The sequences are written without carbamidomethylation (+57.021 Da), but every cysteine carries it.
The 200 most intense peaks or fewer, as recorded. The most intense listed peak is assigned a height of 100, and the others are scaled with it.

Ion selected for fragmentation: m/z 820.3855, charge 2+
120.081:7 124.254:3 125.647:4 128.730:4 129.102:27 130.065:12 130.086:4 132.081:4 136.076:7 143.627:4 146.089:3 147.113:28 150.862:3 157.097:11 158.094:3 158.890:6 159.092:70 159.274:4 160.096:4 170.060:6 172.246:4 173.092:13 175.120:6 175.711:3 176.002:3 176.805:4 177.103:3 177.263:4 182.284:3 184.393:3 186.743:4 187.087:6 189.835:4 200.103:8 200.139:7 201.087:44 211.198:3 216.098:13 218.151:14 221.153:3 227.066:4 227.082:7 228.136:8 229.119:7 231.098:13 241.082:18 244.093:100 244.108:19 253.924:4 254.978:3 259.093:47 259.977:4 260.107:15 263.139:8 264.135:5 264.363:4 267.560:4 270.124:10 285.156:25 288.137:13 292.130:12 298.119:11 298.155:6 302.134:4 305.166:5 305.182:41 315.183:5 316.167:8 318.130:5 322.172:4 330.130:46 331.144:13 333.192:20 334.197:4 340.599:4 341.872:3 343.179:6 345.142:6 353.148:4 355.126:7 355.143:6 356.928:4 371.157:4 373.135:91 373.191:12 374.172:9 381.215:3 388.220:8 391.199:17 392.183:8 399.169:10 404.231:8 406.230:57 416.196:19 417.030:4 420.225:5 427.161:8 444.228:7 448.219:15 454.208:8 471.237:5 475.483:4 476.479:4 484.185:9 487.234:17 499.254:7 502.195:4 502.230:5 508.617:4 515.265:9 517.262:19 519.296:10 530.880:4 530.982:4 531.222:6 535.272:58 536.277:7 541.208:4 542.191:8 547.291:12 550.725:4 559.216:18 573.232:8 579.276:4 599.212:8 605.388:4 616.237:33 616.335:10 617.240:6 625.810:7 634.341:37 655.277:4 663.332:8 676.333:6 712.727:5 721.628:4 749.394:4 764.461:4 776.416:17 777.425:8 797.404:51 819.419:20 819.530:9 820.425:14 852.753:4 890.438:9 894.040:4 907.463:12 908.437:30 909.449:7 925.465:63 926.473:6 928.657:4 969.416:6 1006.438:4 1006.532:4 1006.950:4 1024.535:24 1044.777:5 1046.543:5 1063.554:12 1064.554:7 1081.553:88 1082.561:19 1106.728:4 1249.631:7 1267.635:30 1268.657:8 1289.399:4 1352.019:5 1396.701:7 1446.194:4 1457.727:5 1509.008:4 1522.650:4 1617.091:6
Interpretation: [Carbamyl]-AEEWGVQYVETSAK
Assignment confidence: confident
Alternatives: -
PTMs: carbamylation on the N-terminus
Backbone bonds with an ion: 12 of 13
Species: Homo sapiens
Residues the ladder does not order: A1-E2
Peaks accounted for:
y(1)-H2O	129.10
y(1)-NH3	130.09
imm. Y	136.08
y(1)	147.11
internal-GV	157.10
imm. W	159.09
imm. W isotope	160.10
y(2)-H2O	200.14
a(2)	216.10
y(2)	218.15
internal-VQ	228.14
internal-VE	229.12
internal-ET	231.10
internal-EE-H2O	241.08
b(2)	244.09
internal-WG	244.11
internal-EE	259.09
internal-YV	263.14
internal-QY-CO	264.14
internal-GVQ	285.16
internal-QY	292.13
y(3)	305.18
internal-ETS	318.13
internal-WGV	343.18
a(3)	345.14
b(3)-H2O	355.13
b(3)	373.14
internal-YVE-H2O	374.17
y(4)-H2O	388.22
internal-VQY	391.20
internal-YVE	392.18
y(4)	406.23
internal-GVQY	448.22
internal-WGVQ	471.24
internal-EEWG	502.20
y(5)-H2O	517.26
a(4)	531.22
y(5)	535.27
y(5) isotope	536.28
b(4)-H2O	541.21
b(4)	559.22
b(5)	616.24
y(6)-H2O	616.34
b(5) isotope	617.24
y(11)-NH3++	625.81
y(6)	634.34
y(7)	797.40
y(8)-NH3	908.44
y(8)-NH3 isotope	909.45
y(8)	925.47
y(8) isotope	926.47
y(9)	1024.54
y(10)	1081.55
y(10) isotope	1082.56
y(11)-H2O	1249.63
y(11)	1267.64

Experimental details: The sample was sourced from Homo sapiens. Sample details: clinical group: histologically normal; time: adult; material: monocytes; extract: basic reversed-phase peptide fractionation; method: basic reversed-phase fractionation, LTQ Orbitrap Elite; fraction: 21. Enzymatic digestion was performed using trypsin. The data were collected using HCD fragmentation.